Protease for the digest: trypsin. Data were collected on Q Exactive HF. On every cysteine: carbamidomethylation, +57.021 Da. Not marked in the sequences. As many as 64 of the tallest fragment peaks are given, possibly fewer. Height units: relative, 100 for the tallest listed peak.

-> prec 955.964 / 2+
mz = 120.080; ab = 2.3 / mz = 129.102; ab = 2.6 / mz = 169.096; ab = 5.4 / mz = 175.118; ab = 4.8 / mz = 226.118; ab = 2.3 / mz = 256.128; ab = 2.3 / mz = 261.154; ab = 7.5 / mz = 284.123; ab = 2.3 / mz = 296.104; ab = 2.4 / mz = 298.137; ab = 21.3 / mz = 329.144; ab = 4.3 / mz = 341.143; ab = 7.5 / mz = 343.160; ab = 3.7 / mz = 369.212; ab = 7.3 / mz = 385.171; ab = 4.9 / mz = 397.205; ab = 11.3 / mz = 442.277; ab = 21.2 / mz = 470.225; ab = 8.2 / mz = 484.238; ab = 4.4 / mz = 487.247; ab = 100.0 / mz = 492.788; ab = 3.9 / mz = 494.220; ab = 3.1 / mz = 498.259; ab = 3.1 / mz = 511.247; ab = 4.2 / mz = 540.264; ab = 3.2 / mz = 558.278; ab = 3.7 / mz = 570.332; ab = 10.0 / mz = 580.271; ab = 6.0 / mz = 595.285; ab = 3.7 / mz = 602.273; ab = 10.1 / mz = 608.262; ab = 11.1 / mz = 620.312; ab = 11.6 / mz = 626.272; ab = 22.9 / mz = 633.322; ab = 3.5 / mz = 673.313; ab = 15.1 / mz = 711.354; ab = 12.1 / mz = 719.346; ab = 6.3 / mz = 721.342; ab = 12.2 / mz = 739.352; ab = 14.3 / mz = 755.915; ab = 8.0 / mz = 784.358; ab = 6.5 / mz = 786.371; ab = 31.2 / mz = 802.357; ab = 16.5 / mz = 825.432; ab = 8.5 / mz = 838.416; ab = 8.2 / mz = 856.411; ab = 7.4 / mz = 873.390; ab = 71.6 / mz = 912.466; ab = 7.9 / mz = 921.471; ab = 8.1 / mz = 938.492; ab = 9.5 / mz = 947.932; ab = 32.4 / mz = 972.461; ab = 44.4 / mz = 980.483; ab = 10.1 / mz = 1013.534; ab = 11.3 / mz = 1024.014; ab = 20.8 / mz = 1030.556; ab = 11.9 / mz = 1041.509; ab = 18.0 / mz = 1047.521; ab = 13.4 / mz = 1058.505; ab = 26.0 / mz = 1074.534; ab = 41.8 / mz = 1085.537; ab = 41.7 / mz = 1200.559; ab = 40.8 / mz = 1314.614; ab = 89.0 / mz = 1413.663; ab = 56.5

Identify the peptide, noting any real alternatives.
LSPAEVNDLVAEADPENK
Match confidence: 0.99

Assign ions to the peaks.
129.102  y1-18
169.096  int(PA)
256.128  int(SPA)
261.154  y2
284.123  int(ADP)
298.137  int(PAE)
329.144  int(VND)
341.143  int(PEN)
343.160  int(EVN)
369.212  b4
385.171  int(SPAE)
397.205  int(PAEV)
470.225  y4-17
487.247  y4
498.259  b5
511.247  int(PAEVN)
602.273  y5
626.272  int(PAEVND)
673.313  y6
711.354  b7
784.358  y7-18
802.357  y7
873.390  y8
921.471  b9-18
972.461  y9
1085.537  y10
1200.559  y11
1314.614  y12
1413.663  y13

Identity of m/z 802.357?
m/z 802.357 corresponds to y7, i.e. the last 7 residues (EADPENK), charge 1+.

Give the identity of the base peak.
m/z 487.247 is identified as y4, representing the last 4 residues (PENK), charge 1+.

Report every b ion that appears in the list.
b4, b5 and b7.

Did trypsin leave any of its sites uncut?
Missed cleavages: none.